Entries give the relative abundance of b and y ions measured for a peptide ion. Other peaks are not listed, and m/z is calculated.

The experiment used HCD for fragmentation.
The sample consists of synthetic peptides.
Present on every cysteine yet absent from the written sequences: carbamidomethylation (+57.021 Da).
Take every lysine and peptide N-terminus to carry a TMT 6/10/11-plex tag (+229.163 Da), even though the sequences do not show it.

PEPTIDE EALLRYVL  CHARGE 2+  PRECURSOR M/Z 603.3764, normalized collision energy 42
132.102	60	y1
231.170	110	y2
359.213	320	b1
406.763	759	b5^2
430.250	440	b2
488.295	140	b6^2
537.829	90	b7^2
543.334	999	b3
550.335	80	y4
656.418	360	b4
663.419	70	y5
776.503	60	y6
847.540	270	y7

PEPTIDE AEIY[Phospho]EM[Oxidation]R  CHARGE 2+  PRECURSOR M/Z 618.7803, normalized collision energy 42
175.119	989	y1
301.207	480	b1
322.154	100	y2
430.250	999	b2
543.334	769	b3
786.364	300	b4
915.406	230	b5
1062.442	20	b6

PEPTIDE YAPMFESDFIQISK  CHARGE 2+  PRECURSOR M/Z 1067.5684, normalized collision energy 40
376.276	330	y1
393.234	999	b1
463.308	500	y2
464.271	679	b2
561.323	60	b3
576.392	250	y3
692.364	160	b4
704.450	220	y4
817.534	90	y5
839.432	70	b5
964.603	80	y6
968.475	80	b6
1055.507	20	b7
1079.630	20	y7
1166.662	30	y8
1170.534	130	b8
1295.704	30	y9
1317.602	60	b9
1430.686	30	b10
1670.866	20	y12

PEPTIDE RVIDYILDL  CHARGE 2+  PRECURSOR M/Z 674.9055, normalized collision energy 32
132.102	40	y1
247.129	130	y2
357.229	350	b4^2
360.213	30	y3
386.271	10	b1
438.761	190	b5^2
495.303	370	b6^2
551.845	390	b7^2
598.424	10	b3
609.358	999	b8^2
636.360	10	y5
713.451	100	b4
876.514	70	b5
989.598	130	b6
1102.682	50	b7
1217.709	20	b8